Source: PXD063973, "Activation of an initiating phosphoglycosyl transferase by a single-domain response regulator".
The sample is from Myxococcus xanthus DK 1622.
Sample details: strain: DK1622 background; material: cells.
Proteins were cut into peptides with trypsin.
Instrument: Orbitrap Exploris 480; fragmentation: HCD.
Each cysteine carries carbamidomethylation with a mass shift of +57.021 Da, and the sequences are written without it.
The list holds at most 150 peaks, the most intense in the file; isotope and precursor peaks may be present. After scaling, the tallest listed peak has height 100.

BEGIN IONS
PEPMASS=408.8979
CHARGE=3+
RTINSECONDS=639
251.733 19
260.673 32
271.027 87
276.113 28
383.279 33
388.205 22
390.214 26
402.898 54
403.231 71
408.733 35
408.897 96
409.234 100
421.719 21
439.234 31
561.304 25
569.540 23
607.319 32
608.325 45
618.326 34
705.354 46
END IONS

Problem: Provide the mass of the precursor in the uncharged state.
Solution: It is 1223.672 Da, since (m/z − 1.00728) × 3 gives that value.

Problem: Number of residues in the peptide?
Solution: Peptide length = 11 residues.

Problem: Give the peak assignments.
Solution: 561.304 y(5), 618.326 y(6) +G, 705.354 y(7) +S, 383.279 b(3) +RII, 260.673 b(4)^2 +H, 390.214 b(7)^2 +SGD, 402.898 prec-H2O^3, 403.231 prec-H2O^3 M+1

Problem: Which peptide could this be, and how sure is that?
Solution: RIIHSGDITGR, 99%

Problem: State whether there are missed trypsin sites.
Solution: 1 altogether: after R1.

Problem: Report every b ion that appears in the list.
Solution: b3, b4 and b7.

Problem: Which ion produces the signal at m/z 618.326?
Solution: The ion y(6) gives the peak at m/z 618.326; it corresponds to the last 6 residues (GDITGR), charge 1+.